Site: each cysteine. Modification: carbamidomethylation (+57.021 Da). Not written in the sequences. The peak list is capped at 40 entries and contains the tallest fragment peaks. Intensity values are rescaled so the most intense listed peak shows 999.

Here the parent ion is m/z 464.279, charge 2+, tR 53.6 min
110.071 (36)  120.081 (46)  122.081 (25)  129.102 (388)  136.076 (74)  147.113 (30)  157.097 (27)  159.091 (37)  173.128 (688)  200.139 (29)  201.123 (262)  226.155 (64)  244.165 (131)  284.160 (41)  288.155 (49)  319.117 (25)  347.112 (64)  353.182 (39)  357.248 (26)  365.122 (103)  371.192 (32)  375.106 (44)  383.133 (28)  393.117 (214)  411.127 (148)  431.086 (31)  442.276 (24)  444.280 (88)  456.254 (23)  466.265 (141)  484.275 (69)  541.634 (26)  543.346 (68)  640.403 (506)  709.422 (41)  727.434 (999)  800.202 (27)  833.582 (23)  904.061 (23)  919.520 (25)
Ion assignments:
y1 +K	147.113
y2 +P	244.165
y3 +L	357.248
y4 +S	444.280
y5 +V	543.346
y6 +P	640.403
y7 +S	727.434
b2 +SI	201.123
b3 +S	288.155
b5 +PV	484.275
y1-18	129.102
y2-18	226.155
y7-18	709.422
b5-18	466.265
a2	173.128
internal-SPV	284.160
internal-SPVS	371.192
Candidate: SISPVSLPK
Confidence: 0.99
Also possible: none found
Modified residues: none
Formula: C42H74N10O13
Monoisotopic mass: 926.5437 Da
Protein match: Rho GTPase-activating protein SYDE2 (SYDE2, Q5VT97)
Precursor neutral mass: 926.543 Da
Order not fixed by the main ion series: S1-I2

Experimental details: The biological material was derived from Homo sapiens. The sample: strain: Jurkat; material: cells; health: T-cell acute lymphoblastic leukemia; treatment: lysis with Triton X-100; dose: 0.113% (w/v); detergent concentration: high relative to critical micelle concentration; extract: HLA class I immunoprecipitation (W6/32); fraction: pooled even fractions. The peptides were measured without protease digestion. Source instrument: Orbitrap Fusion Lumos.